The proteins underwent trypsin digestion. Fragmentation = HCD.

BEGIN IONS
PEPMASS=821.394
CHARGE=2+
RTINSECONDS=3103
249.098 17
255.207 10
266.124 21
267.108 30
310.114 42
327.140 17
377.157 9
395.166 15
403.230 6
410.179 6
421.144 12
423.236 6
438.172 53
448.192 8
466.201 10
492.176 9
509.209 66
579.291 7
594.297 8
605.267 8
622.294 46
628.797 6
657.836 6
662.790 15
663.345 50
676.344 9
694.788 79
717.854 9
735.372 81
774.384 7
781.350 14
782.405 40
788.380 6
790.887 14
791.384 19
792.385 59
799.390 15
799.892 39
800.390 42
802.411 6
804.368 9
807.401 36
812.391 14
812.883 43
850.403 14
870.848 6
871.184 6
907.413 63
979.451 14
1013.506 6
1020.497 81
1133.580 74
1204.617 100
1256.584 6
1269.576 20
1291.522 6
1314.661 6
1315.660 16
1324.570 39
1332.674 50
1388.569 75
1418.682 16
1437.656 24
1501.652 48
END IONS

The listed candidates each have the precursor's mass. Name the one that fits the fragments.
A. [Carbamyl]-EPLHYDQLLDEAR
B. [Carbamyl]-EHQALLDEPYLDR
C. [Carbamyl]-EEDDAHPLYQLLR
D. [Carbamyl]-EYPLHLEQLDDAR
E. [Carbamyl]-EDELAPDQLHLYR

[Carbamyl]-EHQALLDEPYLDR, listed as B. Matches (b and y ions) = 1 for A, 15 for B, 1 for C, 1 for D and 1 for E.

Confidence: firm
Fragment annotation:
* 403.230 = y3+
* 663.345 = y5+
* 792.385 = y6+
* 907.413 = y7+
* 1020.497 = y8+
* 1133.580 = y9+
* 1204.617 = y10+
* 1332.674 = y11+
* 310.114 = b2+
* 438.172 = b3+
* 509.209 = b4+
* 622.294 = b5+
* 735.372 = b6+
* 850.403 = b7+
* 979.451 = b8+
* 594.297 = y10-NH3++
* 1314.661 = y11-H2O+
* 1315.660 = y11-NH3+
* 657.836 = y11-H2O++
* 421.144 = b3-NH3+
* 605.267 = b5-NH3+
* 410.179 = a3+
* 812.391 = parent-H2O++
* 812.883 = parent-NH3++
* 266.124 = int. HQ